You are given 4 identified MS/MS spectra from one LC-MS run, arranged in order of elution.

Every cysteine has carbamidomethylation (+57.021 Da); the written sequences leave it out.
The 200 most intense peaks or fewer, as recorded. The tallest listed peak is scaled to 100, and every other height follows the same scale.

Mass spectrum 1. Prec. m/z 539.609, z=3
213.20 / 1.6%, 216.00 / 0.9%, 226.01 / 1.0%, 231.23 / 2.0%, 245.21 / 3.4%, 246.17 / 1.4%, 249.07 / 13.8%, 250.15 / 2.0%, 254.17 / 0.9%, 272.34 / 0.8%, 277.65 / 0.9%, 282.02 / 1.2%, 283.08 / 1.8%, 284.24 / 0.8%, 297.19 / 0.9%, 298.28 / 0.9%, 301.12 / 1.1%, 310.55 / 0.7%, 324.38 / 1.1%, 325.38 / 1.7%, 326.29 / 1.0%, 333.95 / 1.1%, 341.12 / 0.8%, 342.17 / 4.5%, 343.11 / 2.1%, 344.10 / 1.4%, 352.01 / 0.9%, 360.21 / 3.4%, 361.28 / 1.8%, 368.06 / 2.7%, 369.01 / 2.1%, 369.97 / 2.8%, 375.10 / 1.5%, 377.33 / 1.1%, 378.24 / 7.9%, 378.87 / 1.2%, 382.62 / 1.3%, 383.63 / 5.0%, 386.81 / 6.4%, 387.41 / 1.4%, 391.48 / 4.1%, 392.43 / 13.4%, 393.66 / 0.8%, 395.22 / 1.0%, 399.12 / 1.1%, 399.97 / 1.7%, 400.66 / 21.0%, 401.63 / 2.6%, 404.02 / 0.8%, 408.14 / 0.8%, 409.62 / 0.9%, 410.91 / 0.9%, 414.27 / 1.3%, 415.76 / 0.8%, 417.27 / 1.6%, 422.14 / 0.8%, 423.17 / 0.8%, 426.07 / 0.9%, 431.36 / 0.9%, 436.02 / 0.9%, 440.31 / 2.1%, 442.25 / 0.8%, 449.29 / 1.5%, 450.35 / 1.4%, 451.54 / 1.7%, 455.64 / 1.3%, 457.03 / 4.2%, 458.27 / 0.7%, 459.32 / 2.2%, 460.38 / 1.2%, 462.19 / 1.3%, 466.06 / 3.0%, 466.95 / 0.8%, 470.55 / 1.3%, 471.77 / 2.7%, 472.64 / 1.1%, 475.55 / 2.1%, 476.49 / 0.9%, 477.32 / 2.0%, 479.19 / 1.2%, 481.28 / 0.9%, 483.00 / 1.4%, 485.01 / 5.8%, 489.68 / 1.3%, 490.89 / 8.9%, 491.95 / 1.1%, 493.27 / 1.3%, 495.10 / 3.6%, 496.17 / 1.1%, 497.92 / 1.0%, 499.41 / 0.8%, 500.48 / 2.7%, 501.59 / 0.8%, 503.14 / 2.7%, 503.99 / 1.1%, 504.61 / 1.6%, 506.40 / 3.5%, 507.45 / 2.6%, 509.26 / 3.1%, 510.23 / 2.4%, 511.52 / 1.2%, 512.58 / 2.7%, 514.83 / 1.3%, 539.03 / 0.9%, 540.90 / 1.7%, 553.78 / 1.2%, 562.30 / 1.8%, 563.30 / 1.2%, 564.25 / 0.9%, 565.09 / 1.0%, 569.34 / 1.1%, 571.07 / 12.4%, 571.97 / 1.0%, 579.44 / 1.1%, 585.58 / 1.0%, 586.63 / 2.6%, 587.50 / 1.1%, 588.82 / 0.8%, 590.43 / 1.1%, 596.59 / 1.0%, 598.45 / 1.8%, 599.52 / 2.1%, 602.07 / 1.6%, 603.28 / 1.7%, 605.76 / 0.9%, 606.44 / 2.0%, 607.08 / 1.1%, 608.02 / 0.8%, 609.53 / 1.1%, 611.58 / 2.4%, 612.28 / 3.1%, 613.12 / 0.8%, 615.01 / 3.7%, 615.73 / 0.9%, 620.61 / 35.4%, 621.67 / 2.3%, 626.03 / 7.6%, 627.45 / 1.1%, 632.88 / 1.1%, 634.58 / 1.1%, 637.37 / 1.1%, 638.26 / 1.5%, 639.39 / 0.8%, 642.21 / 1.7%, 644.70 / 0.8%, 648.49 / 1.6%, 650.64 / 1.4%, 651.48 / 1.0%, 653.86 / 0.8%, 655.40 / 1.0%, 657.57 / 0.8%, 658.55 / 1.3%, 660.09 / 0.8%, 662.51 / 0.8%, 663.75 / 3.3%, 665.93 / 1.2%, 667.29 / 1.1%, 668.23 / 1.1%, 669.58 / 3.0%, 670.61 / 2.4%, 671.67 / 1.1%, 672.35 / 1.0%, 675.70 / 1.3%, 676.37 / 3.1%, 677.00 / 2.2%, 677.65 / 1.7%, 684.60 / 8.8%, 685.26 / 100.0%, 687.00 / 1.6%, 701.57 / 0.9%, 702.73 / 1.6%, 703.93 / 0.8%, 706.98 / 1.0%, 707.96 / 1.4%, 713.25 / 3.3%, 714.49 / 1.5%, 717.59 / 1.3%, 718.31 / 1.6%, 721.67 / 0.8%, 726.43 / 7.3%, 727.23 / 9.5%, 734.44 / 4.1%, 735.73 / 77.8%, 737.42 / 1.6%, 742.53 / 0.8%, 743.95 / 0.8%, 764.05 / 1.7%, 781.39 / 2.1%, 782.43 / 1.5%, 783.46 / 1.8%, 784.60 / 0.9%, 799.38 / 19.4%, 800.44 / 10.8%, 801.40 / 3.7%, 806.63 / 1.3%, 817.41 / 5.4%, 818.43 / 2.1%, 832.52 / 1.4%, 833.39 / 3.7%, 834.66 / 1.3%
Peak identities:
685.26,b13++
735.73,b14++
620.61,b12++
400.66,b8++
799.38,y7-H2O
249.07,y2
571.07,b11++
490.89,b14+++
378.24,y3
817.41,y7
818.43,y7 13C
477.32,y4
Proposed peptide: KSKGVSNVPNEVETE - 99%
Taxon: Schizosaccharomyces pombe

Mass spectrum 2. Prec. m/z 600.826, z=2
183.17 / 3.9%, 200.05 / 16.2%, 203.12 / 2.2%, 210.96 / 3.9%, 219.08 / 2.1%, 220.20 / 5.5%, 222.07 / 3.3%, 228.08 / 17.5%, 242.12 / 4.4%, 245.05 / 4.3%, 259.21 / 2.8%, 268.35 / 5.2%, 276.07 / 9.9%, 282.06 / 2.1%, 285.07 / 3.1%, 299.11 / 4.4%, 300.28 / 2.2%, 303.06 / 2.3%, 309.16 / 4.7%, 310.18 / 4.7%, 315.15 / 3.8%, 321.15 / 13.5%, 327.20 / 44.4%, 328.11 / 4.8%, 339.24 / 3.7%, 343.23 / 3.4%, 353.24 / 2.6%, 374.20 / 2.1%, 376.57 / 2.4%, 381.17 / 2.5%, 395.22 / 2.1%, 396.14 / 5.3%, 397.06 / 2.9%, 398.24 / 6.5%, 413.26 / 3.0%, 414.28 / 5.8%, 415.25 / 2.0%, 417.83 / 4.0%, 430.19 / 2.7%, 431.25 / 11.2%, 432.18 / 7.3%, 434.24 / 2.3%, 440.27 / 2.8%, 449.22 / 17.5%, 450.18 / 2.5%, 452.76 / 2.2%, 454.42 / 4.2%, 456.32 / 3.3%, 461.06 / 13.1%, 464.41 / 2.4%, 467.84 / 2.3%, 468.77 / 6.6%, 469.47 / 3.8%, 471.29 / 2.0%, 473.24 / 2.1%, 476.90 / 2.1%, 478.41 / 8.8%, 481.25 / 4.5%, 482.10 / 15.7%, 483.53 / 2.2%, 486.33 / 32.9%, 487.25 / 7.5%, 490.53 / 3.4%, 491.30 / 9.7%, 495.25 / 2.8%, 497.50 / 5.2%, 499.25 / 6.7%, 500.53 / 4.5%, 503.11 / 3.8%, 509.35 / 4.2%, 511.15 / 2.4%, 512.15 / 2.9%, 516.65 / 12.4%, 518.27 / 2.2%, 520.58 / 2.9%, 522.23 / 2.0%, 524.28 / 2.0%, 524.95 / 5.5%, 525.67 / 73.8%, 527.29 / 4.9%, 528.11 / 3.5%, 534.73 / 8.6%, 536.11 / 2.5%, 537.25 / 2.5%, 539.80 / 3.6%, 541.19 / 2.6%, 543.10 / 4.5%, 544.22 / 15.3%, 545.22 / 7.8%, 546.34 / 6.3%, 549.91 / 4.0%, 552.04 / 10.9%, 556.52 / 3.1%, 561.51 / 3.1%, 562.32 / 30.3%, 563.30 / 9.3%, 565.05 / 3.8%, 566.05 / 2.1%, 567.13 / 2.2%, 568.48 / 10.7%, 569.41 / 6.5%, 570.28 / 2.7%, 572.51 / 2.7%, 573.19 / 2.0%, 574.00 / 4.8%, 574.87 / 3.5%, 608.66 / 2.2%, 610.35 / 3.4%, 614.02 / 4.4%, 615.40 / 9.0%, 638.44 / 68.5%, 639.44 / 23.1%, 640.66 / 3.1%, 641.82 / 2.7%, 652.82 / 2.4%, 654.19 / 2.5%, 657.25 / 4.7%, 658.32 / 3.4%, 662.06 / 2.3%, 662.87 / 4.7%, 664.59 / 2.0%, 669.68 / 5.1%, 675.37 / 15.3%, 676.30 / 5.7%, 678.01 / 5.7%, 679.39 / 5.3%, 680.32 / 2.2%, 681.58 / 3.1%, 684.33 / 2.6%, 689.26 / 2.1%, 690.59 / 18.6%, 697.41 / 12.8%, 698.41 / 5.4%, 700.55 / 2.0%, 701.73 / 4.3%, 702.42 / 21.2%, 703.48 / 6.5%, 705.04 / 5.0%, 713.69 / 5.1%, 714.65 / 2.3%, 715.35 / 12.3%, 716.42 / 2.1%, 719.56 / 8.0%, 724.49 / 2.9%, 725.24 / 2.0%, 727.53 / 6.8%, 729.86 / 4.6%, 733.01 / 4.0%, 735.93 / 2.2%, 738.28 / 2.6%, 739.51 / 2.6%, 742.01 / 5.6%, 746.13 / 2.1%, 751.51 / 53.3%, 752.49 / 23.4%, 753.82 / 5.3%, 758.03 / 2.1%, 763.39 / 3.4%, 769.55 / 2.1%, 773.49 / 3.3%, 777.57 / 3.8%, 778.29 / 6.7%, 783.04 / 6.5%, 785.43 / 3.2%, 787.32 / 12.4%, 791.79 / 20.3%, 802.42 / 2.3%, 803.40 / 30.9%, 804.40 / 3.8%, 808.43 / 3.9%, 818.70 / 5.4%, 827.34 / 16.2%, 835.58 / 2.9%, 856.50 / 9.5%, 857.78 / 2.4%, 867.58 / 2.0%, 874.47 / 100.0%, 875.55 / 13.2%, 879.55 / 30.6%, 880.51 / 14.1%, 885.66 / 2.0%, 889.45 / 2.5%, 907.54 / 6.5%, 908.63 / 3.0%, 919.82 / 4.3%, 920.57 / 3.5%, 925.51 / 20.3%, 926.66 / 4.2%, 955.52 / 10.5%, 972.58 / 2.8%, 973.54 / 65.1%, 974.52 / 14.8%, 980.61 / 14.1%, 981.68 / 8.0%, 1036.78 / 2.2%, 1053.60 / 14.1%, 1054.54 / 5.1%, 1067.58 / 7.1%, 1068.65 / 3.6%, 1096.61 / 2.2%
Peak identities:
874.47,y8
973.54,y9
327.20,b3
486.33,y4
803.40,y7
702.42,y6
925.51,b9
228.08,b2
974.52,y9 13C
1053.60,b10
875.55,y8 13C
697.41,b7-H2O
715.35,b7
955.52,y9-H2O
276.07,y2
856.50,y8-H2O
615.40,y5
398.24,b4
907.54,b9-H2O
703.48,y6 13C
1054.54,b10 13C
310.18,b3-NH3
309.16,b3-H2O
481.25,b5-H2O
926.66,b9 13C
804.40,y7 13C
785.43,y7-H2O
908.63,b9-H2O 13C
684.33,y6-H2O
716.42,b7 13C
Proposed peptide: NLVATSEPLKE - 99%
Taxon: Schizosaccharomyces pombe

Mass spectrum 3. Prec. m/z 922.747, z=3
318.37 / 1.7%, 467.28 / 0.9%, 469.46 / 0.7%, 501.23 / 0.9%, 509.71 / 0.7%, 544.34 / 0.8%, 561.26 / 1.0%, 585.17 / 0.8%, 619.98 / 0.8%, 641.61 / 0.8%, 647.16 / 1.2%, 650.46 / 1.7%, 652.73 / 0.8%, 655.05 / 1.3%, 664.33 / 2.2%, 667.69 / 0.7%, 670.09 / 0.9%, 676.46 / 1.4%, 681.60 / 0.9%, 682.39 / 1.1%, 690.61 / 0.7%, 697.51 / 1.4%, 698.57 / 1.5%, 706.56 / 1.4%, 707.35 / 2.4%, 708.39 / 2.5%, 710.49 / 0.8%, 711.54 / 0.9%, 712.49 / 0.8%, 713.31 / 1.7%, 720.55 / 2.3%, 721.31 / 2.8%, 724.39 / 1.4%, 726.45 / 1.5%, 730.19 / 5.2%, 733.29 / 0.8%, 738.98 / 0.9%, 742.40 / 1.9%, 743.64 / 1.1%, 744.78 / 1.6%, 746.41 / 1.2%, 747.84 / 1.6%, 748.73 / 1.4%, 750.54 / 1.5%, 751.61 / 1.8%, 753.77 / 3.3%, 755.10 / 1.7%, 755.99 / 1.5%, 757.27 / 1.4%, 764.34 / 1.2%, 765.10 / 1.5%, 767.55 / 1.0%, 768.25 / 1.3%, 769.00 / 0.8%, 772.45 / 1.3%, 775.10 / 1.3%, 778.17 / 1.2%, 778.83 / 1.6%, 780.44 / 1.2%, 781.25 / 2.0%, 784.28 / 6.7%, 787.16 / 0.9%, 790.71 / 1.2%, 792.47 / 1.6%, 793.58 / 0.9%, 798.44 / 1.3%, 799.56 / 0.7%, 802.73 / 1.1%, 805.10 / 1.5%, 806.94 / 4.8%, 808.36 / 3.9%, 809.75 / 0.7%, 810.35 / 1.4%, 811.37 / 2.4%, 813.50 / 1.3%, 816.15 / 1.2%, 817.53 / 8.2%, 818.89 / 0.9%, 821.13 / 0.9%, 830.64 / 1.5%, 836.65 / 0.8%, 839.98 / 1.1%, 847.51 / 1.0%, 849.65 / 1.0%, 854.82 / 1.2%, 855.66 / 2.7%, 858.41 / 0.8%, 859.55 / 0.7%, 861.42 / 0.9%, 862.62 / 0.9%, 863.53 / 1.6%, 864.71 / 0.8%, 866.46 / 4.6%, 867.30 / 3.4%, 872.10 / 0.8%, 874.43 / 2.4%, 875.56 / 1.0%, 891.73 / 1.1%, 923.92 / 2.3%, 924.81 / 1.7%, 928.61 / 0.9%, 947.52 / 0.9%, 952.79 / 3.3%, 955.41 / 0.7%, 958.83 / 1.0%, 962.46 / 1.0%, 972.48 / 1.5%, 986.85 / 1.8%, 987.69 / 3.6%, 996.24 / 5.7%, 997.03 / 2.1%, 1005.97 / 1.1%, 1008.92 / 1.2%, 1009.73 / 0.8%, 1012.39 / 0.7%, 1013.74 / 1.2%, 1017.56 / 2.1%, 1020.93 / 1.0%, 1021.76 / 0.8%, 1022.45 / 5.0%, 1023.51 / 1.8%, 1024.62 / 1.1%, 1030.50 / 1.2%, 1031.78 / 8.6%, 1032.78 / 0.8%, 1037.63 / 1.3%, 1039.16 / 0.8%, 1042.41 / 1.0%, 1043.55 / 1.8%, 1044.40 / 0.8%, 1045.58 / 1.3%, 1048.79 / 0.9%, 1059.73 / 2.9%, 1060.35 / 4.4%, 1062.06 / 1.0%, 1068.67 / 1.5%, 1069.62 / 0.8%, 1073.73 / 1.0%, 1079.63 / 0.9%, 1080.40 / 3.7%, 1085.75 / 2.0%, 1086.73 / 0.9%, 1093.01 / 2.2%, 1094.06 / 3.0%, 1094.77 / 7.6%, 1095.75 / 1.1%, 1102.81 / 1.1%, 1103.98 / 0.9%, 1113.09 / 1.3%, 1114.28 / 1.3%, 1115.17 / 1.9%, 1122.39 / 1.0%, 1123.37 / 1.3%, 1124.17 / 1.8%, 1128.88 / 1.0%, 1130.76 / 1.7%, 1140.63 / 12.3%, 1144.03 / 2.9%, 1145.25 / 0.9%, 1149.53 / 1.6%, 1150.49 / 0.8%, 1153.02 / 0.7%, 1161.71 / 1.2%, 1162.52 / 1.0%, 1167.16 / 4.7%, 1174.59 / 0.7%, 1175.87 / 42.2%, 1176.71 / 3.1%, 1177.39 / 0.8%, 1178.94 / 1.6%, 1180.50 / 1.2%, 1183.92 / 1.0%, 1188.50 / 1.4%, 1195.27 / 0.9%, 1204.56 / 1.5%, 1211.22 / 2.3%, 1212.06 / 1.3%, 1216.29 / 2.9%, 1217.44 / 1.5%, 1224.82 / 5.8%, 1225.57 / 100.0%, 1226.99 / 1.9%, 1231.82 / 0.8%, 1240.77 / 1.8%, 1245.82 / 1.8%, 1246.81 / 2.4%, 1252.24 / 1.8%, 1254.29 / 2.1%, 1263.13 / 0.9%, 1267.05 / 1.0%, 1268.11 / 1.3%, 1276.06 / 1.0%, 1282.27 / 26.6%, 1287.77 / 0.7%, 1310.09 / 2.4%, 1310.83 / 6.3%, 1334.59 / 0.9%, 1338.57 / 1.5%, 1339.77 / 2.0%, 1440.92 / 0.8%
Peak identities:
1175.87,b22++
1031.78,b19++
866.46,b15++
1310.09,b25++
1017.56,y11-H2O
Proposed peptide: YTCDADARRAFISGFDGSAGCAVIGE - 99%
Taxon: Schizosaccharomyces pombe

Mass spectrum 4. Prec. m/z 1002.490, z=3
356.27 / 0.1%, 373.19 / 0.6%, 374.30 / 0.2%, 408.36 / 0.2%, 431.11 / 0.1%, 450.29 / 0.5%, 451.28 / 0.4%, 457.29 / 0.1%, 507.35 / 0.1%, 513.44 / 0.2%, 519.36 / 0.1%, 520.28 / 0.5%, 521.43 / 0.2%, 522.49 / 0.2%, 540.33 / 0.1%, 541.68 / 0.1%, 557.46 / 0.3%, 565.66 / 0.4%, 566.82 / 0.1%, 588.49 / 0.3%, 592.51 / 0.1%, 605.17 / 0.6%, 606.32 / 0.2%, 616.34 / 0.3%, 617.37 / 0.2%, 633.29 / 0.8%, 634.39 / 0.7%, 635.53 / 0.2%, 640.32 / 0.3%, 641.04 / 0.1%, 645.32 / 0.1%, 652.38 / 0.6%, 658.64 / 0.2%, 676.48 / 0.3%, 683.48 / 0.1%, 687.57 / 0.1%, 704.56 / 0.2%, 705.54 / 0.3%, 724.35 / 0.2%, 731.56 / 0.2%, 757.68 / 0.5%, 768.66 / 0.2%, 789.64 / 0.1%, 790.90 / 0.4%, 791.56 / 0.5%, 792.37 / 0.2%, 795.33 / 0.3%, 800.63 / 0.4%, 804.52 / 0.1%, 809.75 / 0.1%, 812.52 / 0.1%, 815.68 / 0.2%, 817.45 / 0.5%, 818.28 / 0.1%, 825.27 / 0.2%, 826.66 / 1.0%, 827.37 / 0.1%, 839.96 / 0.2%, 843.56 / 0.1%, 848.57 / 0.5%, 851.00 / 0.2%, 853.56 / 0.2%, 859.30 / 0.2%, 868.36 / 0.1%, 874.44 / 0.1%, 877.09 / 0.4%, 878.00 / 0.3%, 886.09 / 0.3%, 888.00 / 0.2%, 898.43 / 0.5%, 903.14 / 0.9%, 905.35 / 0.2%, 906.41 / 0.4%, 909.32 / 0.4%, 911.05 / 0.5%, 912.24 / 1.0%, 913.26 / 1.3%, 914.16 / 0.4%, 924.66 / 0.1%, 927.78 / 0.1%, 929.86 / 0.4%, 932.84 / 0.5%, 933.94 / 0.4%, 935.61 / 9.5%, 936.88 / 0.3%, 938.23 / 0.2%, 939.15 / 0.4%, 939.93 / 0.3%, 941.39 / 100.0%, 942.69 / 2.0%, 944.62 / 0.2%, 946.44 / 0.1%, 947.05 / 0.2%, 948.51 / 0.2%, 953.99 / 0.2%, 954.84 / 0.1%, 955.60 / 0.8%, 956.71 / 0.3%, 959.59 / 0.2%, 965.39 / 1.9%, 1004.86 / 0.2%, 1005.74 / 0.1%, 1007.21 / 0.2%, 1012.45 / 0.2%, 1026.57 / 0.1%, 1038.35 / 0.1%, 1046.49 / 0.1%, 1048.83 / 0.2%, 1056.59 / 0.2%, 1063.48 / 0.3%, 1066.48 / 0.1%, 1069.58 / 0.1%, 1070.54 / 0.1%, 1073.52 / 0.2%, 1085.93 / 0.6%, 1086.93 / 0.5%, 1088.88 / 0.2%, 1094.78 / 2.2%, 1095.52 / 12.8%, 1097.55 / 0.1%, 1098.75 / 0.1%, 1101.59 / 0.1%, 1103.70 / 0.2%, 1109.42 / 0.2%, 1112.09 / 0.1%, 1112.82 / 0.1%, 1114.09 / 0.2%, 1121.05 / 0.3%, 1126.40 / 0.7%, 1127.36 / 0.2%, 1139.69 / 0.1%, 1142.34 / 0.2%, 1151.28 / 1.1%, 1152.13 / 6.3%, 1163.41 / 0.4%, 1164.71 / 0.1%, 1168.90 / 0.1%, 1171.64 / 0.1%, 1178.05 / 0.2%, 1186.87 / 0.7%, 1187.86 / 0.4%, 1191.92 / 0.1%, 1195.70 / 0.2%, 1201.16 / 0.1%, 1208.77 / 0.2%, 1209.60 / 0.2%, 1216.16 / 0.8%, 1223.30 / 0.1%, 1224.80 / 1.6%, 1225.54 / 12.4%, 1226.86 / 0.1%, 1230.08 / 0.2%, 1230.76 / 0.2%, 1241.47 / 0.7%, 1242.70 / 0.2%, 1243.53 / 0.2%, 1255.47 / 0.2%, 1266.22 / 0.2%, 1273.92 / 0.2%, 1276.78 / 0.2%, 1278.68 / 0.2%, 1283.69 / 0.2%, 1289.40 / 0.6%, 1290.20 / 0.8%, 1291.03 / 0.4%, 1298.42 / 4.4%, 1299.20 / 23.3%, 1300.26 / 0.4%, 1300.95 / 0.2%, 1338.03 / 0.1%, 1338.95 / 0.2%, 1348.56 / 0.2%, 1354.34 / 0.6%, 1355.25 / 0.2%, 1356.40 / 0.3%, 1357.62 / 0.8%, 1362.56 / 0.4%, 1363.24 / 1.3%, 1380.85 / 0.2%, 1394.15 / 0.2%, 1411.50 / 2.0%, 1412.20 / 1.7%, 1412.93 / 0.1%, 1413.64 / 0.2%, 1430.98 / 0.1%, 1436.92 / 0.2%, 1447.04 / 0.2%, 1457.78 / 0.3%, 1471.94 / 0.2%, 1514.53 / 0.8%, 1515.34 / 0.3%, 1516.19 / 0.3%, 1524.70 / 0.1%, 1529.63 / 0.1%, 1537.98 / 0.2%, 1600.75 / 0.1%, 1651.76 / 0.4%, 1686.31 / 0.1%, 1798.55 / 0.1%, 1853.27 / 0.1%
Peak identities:
941.39,y25+++
1225.54,y22++
1298.42,y23++
1094.78,y20++
Proposed peptide: LAPQFFLPLLITHGTDDNVTCSDSSKE - 90%
Taxon: Schizosaccharomyces pombe

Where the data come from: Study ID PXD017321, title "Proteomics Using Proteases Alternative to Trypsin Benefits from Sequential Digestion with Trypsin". organism=Schizosaccharomyces pombe OY26. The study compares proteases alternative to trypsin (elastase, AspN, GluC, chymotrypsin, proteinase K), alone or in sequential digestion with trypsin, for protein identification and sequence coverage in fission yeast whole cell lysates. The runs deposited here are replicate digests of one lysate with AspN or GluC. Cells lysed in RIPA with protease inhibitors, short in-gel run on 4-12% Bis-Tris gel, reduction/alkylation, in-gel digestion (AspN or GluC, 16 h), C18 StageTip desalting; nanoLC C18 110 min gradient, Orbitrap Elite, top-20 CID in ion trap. The sample: strain: oy26; material: whole cell lysate; extract: in-gel digest with GluC. Digestion of the proteins employed Glu-C. MS instrument: LTQ Orbitrap Elite | fragmentation: CID. Fragment m/z values are accurate only to about 0.5.